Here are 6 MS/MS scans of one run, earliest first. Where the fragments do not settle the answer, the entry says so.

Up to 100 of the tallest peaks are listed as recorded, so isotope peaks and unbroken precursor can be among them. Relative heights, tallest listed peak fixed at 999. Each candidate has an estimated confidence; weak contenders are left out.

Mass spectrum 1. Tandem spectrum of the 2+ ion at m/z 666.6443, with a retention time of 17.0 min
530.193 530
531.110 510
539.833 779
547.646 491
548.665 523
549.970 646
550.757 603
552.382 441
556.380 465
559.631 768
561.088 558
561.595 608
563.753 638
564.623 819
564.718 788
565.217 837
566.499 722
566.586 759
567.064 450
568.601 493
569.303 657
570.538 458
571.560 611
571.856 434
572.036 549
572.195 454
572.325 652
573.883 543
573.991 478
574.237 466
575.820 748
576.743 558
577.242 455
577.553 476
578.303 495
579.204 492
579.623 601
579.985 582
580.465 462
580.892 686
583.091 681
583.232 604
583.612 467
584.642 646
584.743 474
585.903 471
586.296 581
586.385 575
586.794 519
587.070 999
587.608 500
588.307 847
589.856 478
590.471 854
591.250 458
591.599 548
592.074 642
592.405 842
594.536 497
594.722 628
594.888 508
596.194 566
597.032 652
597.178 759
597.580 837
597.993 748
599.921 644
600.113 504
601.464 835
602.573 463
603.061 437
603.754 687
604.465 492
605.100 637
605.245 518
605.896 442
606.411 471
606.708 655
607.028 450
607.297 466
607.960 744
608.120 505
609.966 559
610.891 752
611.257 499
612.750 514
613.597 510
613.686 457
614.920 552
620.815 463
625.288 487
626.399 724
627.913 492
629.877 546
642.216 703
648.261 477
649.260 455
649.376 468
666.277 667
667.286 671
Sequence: no reliable match

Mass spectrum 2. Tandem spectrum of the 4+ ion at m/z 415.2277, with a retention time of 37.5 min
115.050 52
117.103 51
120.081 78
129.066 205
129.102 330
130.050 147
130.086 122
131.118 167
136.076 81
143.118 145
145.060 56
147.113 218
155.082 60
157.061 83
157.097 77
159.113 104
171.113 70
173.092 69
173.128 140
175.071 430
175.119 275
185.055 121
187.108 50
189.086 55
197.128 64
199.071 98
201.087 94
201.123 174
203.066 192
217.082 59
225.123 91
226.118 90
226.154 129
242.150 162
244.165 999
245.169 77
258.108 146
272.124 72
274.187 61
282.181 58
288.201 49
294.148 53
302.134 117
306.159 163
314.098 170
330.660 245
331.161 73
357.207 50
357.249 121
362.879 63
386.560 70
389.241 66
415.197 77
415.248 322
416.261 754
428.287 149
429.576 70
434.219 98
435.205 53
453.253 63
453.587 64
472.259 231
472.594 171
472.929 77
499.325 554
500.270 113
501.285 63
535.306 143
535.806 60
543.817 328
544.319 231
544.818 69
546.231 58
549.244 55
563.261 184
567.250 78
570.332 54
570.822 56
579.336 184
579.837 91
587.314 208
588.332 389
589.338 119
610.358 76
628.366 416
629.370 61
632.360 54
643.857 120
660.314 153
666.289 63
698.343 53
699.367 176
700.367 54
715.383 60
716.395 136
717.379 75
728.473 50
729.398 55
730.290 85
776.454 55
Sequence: GSVGAEAPGRPPGPRPR
Certainty: fairly high
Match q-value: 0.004
Species: Mus musculus
Order not shown by the fragments: G1-S2, P8-R10, P11-P16
Marked peaks:
- y1, 175.119
- y7, 776.454
- y10^2, 543.817
- y10^3, 362.879
- y11^2, 579.336
- y11^3, 386.560
- y12^2, 643.857
- y12^3, 429.576
- y13^3, 453.253
- y14^3, 472.259
- b2, 145.060
- y10-NH3^2, 535.306
- y11-NH3^2, 570.822
- y14-NH3^2, 699.367
- b3-H2O, 226.118
- y13^3 13C, 453.587
- y14^3 13C, 472.594
- y14^3 13C2, 472.929
- y10-NH3^2 13C, 535.806
- y10^2 13C, 544.319
- y10^2 13C2, 544.818
- y11^2 13C, 579.837

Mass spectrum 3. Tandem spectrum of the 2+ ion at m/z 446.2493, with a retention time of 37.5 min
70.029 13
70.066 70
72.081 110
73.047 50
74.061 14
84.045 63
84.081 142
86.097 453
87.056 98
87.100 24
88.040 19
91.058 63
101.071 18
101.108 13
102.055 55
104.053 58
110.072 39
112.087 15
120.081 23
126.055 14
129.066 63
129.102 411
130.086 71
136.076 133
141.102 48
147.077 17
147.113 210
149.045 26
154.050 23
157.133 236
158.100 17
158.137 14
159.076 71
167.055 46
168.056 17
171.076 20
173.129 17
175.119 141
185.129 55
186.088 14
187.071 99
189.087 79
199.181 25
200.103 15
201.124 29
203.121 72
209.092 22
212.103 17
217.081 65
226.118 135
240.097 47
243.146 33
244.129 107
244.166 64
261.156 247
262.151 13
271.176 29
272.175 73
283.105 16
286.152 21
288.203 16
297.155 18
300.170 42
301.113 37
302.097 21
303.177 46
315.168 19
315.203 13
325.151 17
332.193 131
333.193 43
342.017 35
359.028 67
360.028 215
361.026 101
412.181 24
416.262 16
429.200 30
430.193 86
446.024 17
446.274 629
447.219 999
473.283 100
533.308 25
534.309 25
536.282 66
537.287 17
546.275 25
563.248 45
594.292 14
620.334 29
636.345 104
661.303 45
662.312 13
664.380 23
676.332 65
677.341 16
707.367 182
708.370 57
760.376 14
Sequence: AISSSAISR
Certainty: low
Could also be: AISPVYNK [very low]
The fragments do not clearly separate these candidates.
Marked peaks under the best match:
- y1, 175.119
- y2, 262.151
- y5, 533.308
- y6, 620.334
- y7, 707.367
- b2, 185.129
- a2, 157.133
- a3, 244.166
- imm. L/I, 86.097
- imm. R-NH3, 112.087
- imm. L/I 13C, 87.100
- a2 13C, 158.137
- y7 13C, 708.370

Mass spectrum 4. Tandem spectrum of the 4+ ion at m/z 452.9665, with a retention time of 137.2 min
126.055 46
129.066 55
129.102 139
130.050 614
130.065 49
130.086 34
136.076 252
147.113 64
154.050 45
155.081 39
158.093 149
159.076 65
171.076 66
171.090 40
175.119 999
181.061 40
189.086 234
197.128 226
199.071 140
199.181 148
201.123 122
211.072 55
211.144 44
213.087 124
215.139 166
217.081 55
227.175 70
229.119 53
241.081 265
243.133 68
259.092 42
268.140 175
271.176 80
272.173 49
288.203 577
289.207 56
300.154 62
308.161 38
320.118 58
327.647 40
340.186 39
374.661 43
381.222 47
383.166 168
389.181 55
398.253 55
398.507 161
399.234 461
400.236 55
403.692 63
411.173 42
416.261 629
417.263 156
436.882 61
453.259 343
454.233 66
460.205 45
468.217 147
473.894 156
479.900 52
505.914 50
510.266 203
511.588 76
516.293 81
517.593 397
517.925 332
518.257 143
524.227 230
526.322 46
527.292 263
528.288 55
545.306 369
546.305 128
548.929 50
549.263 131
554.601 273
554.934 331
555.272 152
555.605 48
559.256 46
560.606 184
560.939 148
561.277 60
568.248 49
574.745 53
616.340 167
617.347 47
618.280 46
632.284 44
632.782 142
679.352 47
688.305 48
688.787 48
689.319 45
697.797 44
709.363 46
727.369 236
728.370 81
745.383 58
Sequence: unknown

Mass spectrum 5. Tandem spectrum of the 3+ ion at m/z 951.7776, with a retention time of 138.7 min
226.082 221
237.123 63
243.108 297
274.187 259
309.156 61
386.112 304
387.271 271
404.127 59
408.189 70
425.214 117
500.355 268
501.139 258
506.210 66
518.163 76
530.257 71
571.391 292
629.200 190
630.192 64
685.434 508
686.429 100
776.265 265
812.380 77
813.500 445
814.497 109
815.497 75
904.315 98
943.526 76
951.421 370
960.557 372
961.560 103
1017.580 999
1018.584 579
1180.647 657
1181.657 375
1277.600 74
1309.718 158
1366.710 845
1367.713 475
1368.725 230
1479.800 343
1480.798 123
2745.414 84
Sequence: no peptide assigned

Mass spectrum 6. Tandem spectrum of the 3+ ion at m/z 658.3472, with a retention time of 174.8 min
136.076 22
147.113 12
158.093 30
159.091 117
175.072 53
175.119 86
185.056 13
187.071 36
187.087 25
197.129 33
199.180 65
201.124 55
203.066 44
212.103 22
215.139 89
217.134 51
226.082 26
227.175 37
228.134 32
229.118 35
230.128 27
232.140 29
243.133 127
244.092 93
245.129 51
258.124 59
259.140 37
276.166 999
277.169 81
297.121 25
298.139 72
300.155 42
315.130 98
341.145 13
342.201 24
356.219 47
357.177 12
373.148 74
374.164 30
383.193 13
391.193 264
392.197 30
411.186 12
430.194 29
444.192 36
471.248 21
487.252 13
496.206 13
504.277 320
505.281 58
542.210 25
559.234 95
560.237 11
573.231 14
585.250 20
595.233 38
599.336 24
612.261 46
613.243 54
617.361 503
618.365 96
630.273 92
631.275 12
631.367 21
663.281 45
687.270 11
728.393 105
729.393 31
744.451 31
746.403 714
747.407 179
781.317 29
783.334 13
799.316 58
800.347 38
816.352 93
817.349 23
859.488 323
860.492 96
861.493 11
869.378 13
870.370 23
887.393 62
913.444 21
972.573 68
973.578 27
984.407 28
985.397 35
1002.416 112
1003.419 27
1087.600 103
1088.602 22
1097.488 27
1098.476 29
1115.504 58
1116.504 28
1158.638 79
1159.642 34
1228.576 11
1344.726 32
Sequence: not identified
Some peaks fit a peptide that may have been co-isolated: DSLNEAWADLLELLDTR (3+), giving y1 175.119, b2 203.066, y2 276.166, y3 391.193, b4 430.194, y4 504.277, b5 559.234, y5 617.361, b6 630.273, y6 746.403, b7 816.352, y7 859.488, b8 887.393, y8 972.573, b9 1002.416, y9 1087.600, b10 1115.504, y10 1158.638, b11 1228.576

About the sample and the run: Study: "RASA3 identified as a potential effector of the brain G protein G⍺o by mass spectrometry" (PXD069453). The sample was obtained from Mus musculus. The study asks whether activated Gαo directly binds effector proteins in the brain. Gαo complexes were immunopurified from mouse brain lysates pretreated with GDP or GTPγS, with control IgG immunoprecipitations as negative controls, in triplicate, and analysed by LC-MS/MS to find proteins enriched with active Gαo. Conditions of this sample: material: whole brain lysate immunoprecipitate; treatment: anti-Gαo IP, GDP; dose: 100 µM nucleotide; extract: gel plug in-gel tryptic digest. The enzyme used for digestion was trypsin. Instrument for these spectra: Q Exactive Plus.